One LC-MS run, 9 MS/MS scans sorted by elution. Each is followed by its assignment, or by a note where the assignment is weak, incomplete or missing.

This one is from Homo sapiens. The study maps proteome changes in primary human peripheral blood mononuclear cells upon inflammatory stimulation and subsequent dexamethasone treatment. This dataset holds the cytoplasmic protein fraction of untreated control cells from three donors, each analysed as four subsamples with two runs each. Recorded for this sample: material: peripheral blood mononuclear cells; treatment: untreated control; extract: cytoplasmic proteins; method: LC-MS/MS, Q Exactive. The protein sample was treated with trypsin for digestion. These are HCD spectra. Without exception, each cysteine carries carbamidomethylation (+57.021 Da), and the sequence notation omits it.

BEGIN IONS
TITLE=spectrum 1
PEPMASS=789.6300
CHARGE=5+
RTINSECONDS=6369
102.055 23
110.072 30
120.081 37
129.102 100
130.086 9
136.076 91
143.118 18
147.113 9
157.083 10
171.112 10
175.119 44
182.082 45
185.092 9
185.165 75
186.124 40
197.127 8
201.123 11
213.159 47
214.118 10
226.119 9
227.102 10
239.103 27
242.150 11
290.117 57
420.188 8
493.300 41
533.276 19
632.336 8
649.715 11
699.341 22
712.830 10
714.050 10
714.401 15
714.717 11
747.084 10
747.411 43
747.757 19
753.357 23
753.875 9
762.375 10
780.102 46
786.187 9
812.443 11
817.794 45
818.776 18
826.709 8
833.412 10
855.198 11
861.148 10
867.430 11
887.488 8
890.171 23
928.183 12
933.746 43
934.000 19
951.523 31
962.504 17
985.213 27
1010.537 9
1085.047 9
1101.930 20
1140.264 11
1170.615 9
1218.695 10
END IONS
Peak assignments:
ion	m/z
y1 +R	175.119
y8^2+	493.300
y19^3+	714.050
y20^3+ +V	747.084
y21^3+ +V	780.102
y22^3+ +I	817.794
y26^3+	951.523
y27^3+ +T	985.213
b2 +IV	213.159
a2	185.165
immonium E	102.055
immonium Y	136.076
Candidate: IVADKDYSVTAN(+0.98)SKIVVVTAGVRQQEGESRLNLVQR (long shot); or IVADKDYSVTANSKIVVVTAGVRQ(+0.98)QEGESRLNLVQR (long shot); or IVADKDYSVTANSKIVVVTAGVRQQ(+0.98)EGESRLNLVQR (long shot); or IVADKDYSVTANSKIVVVTAGVRQQEGESRLN(+0.98)LVQR (long shot)

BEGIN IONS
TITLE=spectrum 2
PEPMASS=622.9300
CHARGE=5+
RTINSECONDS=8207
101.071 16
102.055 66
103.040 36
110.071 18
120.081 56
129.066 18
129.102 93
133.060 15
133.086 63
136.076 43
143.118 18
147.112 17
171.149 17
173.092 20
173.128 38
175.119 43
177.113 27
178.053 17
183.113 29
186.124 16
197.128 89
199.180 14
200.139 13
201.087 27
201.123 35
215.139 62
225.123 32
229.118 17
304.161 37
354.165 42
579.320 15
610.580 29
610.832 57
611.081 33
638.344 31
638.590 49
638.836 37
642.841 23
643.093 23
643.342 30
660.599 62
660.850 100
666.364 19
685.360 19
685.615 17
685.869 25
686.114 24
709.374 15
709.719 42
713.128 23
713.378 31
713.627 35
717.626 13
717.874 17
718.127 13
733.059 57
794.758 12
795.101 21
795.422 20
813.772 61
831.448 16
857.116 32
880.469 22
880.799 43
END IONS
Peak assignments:
ion	m/z
y1 +R	175.119
y2 +E	304.161
y9^2+	579.320
y16^3+	666.364
y17^3+ +E	709.374
y18^3+ +A	733.059
y20^3+ +GK	794.758
y21^3+ +G	813.772
y23^3+ +AE	880.469
b2-18	225.123
b3-18	354.165
a1	102.055
a2	215.139
immonium Q	101.071
y23^3+ M+1	880.799
Candidate: ELEVAEGGKAELERLQAEAQQLRKEER via the M+1 peak (very likely)

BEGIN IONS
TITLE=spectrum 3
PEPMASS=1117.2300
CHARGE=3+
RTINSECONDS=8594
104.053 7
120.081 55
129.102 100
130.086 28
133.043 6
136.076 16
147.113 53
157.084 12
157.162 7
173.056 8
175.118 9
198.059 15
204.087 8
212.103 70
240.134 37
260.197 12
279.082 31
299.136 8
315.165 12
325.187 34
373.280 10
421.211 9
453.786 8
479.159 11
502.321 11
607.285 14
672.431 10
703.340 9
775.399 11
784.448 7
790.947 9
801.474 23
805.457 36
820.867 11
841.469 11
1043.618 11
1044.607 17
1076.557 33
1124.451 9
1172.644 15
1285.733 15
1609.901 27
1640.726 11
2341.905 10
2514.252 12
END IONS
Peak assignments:
ion	m/z
y1 +K	147.113
y2 +L	260.197
y3 +L	373.280
y4 +E	502.321
y6 +GL	672.431
y7 +E	801.474
y9 +NK	1043.618
y10 +E	1172.644
y11 +L	1285.733
y14 +PNI	1609.901
y14^2+	805.457
b3 +EKY	421.211
y1-18	129.102
y1-17	130.086
y7-17	784.448
b2-18	240.134
b6-18	703.340
int(GD)	173.056
int(PN)	212.103
int(KDA)	315.165
int(PNI)	325.187
immonium F	120.081
immonium Y	136.076
Candidate: EKYGKDATN(+0.98)VGDEGGFAPNILENKEGLELLK (likely); or EKYGKDATNVGDEGGFAPNILENKEGLELLK via the M+1 peak (long shot)

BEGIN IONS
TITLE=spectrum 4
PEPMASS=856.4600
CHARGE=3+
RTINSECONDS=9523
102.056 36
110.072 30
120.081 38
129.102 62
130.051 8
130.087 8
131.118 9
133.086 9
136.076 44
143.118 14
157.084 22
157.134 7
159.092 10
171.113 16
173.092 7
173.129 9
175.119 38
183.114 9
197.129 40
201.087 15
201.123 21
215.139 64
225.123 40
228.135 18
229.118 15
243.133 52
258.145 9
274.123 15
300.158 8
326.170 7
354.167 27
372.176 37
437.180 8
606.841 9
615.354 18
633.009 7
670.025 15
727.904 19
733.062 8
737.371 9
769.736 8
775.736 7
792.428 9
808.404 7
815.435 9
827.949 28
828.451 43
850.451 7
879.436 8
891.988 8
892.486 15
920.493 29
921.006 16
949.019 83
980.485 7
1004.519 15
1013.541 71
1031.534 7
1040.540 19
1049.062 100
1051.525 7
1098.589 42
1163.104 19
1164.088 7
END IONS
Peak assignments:
ion	m/z
y1 +R	175.119
y5	615.354
y7 +AE	815.435
y10^2+ +RLQ	606.841
y12^2+ +LE	727.904
y13^2+ +E	792.428
y14^2+ +A	827.949
y15^2+ +K	891.988
y16^2+ +G	920.493
y17^2+ +G	949.019
y18^2+ +E	1013.541
y19^2+ +A	1049.062
y20^2+ +V	1098.589
y21^2+ +E	1163.104
b2 +EL	243.133
b3 +E	372.176
y18-18^2+	1004.519
y19-17^2+	1040.540
b2-18	225.123
b3-18	354.167
a1	102.056
a2	215.139
p-18^3+	850.451
int(VA-28)	143.118
int(VA)	171.113
int(AE-28)	173.092
int(AE)	201.087
int(EV-28)	201.123
int(EV)	229.118
int(EVA)	300.158
y14^2+ M+1	828.451
y15^2+ M+1	892.486
Candidate: ELEVAEGGKAELERLQAEAQQLR (very likely)

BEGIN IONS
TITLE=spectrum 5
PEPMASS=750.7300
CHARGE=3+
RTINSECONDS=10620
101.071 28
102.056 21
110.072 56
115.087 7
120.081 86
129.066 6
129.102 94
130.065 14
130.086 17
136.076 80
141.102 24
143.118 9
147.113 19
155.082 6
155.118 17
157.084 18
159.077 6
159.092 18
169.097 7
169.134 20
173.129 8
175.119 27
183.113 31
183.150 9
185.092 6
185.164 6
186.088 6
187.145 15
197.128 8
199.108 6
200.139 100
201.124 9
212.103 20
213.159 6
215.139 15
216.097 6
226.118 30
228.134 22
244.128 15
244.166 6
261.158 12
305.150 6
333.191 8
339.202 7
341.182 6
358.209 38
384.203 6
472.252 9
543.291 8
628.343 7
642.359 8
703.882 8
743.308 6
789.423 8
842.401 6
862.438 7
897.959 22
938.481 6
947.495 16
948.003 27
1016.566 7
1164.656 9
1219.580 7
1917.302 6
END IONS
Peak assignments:
ion	m/z
y1 +K	147.113
y2 +N	261.158
y3 +P	358.209
y4 +N	472.252
y5 +A	543.291
y6 +V	642.359
y7 +F	789.423
y16^2+	947.495
b2 +NI	228.134
y1-18	129.102
y1-17	130.086
y2-17	244.128
y3-17	341.182
b16-17^2+	938.481
a2	200.139
int(FHV)	384.203
immonium E	102.056
immonium H	110.072
immonium F	120.081
y16^2+ M+1	948.003
Candidate: NIQ(+0.98)FEAFHVFKVFVANPNK (likely); or NIQFEAFHVFKVFVANPNK via the M+1 peak (long shot)

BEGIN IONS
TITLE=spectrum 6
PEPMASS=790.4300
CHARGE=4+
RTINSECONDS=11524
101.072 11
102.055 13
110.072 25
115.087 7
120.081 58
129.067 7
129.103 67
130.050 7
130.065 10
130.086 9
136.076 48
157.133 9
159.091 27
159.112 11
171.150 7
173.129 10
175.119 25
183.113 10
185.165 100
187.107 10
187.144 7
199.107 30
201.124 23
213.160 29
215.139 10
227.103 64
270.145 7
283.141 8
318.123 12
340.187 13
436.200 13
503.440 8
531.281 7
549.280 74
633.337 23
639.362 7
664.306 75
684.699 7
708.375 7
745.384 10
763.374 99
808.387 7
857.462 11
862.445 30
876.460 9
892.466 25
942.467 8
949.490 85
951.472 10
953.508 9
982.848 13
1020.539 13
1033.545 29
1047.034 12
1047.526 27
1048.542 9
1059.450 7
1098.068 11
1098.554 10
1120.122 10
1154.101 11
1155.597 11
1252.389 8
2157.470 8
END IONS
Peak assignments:
ion	m/z
y1 +R	175.119
y3 +TC	436.200
y4 +L	549.280
y5 +D	664.306
y6 +V	763.374
y7 +V	862.445
y9 +VS	1048.542
y19^2+	1047.034
y21^2+ +LT	1154.101
b2 +VI	213.160
y2-17	318.123
a2	185.165
int(VS-28)	159.112
int(VS)	187.107
int(LT-28)	187.144
int(PT)	199.107
int(LT)	215.139
int(PE)	227.103
int(PTA)	270.145
int(IPE)	340.187
immonium E	102.055
immonium F	120.081
Candidate: VIPELNGKLTGMAFRVPTANVSVVDLTCR via the M+1 peak (very likely); or VIPELN(+0.98)GKLTGMAFRVPTANVSVVDLTCR (long shot)

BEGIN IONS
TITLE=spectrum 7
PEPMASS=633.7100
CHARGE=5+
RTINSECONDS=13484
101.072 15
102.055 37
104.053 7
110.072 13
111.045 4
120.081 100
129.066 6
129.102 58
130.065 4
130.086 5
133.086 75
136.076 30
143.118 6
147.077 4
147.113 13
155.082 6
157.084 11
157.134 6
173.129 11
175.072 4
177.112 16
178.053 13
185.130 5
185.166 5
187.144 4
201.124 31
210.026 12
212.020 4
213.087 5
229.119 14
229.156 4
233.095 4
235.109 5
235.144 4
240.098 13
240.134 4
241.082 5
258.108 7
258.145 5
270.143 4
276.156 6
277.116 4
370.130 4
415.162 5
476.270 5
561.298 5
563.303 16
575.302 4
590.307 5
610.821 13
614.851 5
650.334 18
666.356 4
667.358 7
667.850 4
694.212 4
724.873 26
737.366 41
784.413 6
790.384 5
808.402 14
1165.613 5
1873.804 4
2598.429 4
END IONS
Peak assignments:
ion	m/z
y1 +K	147.113
y2 +E	276.156
y4 +SL	476.270
y5 +S	563.303
y6 +S	650.334
y7 +S	737.366
y8 +A	808.402
b2 +DI	229.119
b9^2+	575.302
b10^2+ +A	610.821
b11^2+ +L	667.358
b12^2+ +D	724.873
y1-18	129.102
y1-17	130.086
y2-18	258.145
y8-18	790.384
a2	201.124
int(SS-28)	147.077
int(AL-28)	157.134
int(SS)	175.072
int(AL)	185.130
int(EQ-18)	240.098
int(EQ)	258.108
int(FE)	277.116
immonium Q	101.072
immonium E	102.055
immonium M	104.053
immonium F	120.081
immonium Y	136.076
Candidate: DIKEKLCYVALDFEQEMATAASSSSLEK via the M+1 peak (very likely)

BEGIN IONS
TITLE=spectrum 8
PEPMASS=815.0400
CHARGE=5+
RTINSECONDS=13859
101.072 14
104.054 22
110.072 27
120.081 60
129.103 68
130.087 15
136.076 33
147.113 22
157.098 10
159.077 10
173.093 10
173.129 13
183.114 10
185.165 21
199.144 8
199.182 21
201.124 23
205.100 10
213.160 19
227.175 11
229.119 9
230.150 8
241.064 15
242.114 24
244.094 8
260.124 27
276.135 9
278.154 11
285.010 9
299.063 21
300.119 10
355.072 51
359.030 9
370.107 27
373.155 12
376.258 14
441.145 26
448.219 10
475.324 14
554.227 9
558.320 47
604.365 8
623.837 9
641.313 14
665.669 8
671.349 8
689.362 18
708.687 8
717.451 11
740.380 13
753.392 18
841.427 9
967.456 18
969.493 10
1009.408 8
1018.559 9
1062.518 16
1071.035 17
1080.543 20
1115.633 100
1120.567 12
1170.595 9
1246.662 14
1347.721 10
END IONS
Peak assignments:
ion	m/z
y1 +K	147.113
y3 +TK	376.258
y4 +V	475.324
y5 +E	604.365
y6 +L	717.451
y9 +SDV	1018.559
y10 +P	1115.633
y10^2+	558.320
y11 +M	1246.662
y11^2+	623.837
y12 +T	1347.721
y14^2+ +SA	753.392
b2 +GF	205.100
b4 +KD	448.219
b6 +QI	689.362
b8 +YD	967.456
b9 +I	1080.543
b18^2+	1071.035
b19^2+ +V	1120.567
y1-18	129.103
y1-17	130.087
b6-18	671.349
b9-18	1062.518
int(SA)	159.077
int(AT)	173.093
int(LS-28)	173.129
int(LS-18)	183.114
int(VL-28)	185.165
int(VV)	199.144
int(LL-28)	199.182
int(LS)	201.124
int(VL)	213.160
int(LL)	227.175
int(DI)	229.119
int(TK)	230.150
int(SAT-18)	242.114
int(DQ)	244.094
int(SAT)	260.124
int(FQ)	276.135
int(PSD)	300.119
int(PSDVLE)	641.313
immonium Q	101.072
immonium M	104.054
immonium F	120.081
immonium Y	136.076
Candidate: GFKDQIYDIFQKLNSNTQVVLLSATMPSDVLEVTKK via the M+1 peak (very likely)

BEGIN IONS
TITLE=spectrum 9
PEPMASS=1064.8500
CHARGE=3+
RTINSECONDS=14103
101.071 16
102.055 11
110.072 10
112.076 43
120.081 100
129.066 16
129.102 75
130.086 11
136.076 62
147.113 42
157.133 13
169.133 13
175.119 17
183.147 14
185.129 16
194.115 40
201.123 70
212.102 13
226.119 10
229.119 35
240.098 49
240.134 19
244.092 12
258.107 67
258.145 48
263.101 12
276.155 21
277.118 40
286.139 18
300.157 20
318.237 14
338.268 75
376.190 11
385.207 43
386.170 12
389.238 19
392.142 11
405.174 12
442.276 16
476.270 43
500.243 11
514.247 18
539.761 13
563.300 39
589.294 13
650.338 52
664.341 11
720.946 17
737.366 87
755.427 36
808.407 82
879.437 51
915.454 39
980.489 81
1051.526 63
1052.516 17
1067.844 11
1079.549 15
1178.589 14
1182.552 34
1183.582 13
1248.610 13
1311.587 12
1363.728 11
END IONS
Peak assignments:
ion	m/z
y1 +K	147.113
y2 +E	276.155
y3 +L	389.238
y4 +S	476.270
y5 +S	563.300
y6 +S	650.338
y7 +S	737.366
y8 +A	808.407
y9 +A	879.437
y10 +T	980.489
y11 +A	1051.526
y12 +M	1182.552
y1-18	129.102
y1-17	130.086
y2-18	258.145
int(AL-28)	157.133
int(AL)	185.129
int(SL)	201.123
int(LD)	229.119
int(EN)	244.092
int(DF)	263.101
int(FE)	277.118
int(ALD)	300.157
int(DFE)	392.142
immonium E	102.055
immonium F	120.081
immonium Y	136.076
Candidate: (+43.01)-DIKEKLCYVALDFENEMATAASSSSLEK (very likely)